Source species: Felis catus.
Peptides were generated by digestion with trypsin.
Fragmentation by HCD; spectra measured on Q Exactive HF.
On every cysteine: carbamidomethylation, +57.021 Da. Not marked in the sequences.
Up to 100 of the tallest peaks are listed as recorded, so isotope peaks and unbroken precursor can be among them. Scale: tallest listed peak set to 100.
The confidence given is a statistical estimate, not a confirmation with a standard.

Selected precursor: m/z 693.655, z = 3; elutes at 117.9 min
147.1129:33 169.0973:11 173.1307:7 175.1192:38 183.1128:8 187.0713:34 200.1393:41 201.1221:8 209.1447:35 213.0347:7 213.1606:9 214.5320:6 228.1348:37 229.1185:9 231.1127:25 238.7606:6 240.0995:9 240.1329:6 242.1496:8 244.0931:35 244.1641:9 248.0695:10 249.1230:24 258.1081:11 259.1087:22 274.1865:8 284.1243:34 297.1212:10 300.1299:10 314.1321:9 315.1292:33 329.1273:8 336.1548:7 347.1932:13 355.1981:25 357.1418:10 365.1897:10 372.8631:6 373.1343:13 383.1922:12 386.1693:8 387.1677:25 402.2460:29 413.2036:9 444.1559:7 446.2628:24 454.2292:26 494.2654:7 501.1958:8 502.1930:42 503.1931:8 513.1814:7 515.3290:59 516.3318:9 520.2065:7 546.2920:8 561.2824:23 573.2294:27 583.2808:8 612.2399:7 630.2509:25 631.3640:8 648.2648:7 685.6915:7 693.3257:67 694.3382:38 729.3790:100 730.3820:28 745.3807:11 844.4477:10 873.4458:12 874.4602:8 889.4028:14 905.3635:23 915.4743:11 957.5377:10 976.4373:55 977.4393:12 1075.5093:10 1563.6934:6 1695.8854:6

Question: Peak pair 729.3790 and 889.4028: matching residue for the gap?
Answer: The interval measures 160.0238 and matches cysteine (C) with carbamidomethylation, residue mass 160.0306.

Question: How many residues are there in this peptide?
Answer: It contains 19 residues.

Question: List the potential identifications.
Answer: EFQDAGEQVVSCPADVAEK [99%]

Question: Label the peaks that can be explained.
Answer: y1 +K at 147.1129, y3 +AE at 347.1932, y4 +V at 446.2628, y5 +D at 561.2824, y7 +PA at 729.3790, y7^2+ at 365.1897, y8 +C at 889.4028, y9 +S at 976.4373, y10 +V at 1075.5093, b4 at 520.2065, b6 +AG at 648.2648, b8 +EQ at 905.3635, b2-H2O at 259.1087, b3-H2O at 387.1677, b4-H2O at 502.1930, b5-H2O at 573.2294, b6-H2O at 630.2509, a2 at 249.1230, internal AGE-H2O at 240.0995, internal DAG at 244.0931, internal AGE at 258.1081, internal PAD at 284.1243, internal QDA at 315.1292, internal CPA at 329.1273, internal DAGE at 373.1343, internal PADV at 383.1922, internal AGEQ at 386.1693, internal CPAD at 444.1559, internal PADVA at 454.2292, b4-H2O isotope at 503.1931, y7 isotope at 730.3820, y9 isotope at 977.4393

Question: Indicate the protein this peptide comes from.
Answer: 3-hydroxyisobutyrate dehydrogenase (HIBADH, A0ABI7XB76), residues 77 to 95.

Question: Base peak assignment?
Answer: The ion observed at m/z 729.3790 is y7. It represents the last 7 residues (PADVAEK), charge 1+.